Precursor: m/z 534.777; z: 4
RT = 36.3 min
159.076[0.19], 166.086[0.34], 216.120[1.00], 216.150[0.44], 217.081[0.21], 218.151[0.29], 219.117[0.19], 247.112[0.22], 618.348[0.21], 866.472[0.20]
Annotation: [(218.151, "y2"), (618.348, "y6"), (866.472, "y17^2+"), (159.076, "b2")]
Top hit: SAVM[+15.9949]VGLKDGKEDTATAVEAK
Probability: 60%
Alternative assignments: n/a

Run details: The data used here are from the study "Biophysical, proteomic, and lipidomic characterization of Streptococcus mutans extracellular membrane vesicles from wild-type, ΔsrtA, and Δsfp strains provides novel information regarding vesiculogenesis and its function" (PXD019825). Sample: Streptococcus mutans serotype C. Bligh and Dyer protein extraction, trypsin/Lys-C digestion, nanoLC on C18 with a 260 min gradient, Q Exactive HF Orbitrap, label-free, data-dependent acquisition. Recorded for this sample: material: cytoplasmic membrane; medium: Terleckyj defined medium; genotype: sfp deletion. The digestion used trypsin. Instrument | Q Exactive HF.